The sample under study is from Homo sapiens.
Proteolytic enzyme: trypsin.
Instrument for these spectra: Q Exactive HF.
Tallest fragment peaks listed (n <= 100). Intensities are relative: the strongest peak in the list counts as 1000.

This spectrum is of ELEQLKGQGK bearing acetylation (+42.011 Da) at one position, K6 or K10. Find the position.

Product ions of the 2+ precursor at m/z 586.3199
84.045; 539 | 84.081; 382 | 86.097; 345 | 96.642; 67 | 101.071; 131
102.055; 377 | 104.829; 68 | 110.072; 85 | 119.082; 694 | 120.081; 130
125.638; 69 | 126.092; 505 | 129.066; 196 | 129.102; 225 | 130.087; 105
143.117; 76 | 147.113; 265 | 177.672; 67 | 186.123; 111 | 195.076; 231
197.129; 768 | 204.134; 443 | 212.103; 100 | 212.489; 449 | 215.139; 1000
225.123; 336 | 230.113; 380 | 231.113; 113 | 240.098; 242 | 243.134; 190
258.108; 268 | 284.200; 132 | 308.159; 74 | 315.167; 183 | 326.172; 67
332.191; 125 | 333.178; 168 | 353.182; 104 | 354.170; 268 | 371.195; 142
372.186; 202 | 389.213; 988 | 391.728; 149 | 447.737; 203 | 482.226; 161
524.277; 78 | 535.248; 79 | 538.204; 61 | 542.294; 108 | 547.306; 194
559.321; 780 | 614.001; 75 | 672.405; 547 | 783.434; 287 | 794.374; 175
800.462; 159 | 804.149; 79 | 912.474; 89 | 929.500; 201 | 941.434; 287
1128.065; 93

The position is K6, as in ELEQLK(ac)GQGK. Agreement with y1 at 147.113, y2 at 204.134 and y4 at 389.213 is found for K6 but not for K10.

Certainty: 0.99
Peak labels: 147.113 -> y1 +K, 204.134 -> y2 +G, 332.191 -> y3 +Q, 389.213 -> y4 +G, 559.321 -> y5 +K(ac), 672.405 -> y6 +L, 800.462 -> y7 +Q, 929.500 -> y8 +E, 243.134 -> b2 +EL, 783.434 -> b6, 129.102 -> y1-18, 130.087 -> y1-17, 186.123 -> y2-18, 315.167 -> y3-17, 372.186 -> y4-17, 542.294 -> y5-17, 912.474 -> y8-17, 225.123 -> b2-18, 354.170 -> b3-18, 482.226 -> b4-18, 102.055 -> a1, 215.139 -> a2, 230.113 -> int. EQ-28, 240.098 -> int. EQ-18, 258.108 -> int. EQ, 353.182 -> int. LEQ-18, 371.195 -> int. LEQ, 84.045 -> immonium E-18, 84.081 -> immonium K-17, 86.097 -> immonium L/I, 101.071 -> immonium Q, 126.092 -> immonium K(ac)-17, 143.117 -> immonium K(ac)